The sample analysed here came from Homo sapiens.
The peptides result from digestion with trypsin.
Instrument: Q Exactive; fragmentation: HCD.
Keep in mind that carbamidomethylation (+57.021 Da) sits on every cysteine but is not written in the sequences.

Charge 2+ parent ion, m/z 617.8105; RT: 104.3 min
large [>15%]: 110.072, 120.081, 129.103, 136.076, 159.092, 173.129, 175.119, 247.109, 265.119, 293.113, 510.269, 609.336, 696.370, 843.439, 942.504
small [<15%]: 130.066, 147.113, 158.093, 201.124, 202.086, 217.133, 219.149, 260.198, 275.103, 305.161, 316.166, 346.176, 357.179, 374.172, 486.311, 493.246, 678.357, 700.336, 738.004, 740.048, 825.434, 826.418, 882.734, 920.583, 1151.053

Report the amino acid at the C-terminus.
R, that is, arginine.

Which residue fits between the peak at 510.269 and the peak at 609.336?
The peaks are 99.067 apart, matching valine (V) with residue mass 99.068.

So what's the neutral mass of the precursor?
The calculation (m/z − 1.00728) × 2 returns 1233.606 Da.

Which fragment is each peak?
mz,ion
120.081,imm F
136.076,imm Y
158.093,y1-NH3
175.119,y1
265.119,a2
275.103,b2-H2O
293.113,b2
305.161,y2-NH3
374.172,b3-H2O
493.246,y4-NH3
510.269,y4
609.336,y5
678.357,y6-H2O
696.370,y6
825.434,y7-H2O
826.418,y7-NH3
843.439,y7
942.504,y8

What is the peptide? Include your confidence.
EYVFSVSTFR 0.99

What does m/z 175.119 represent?
mz=175.119; ion=y1; description=the last residue (R), charge 1+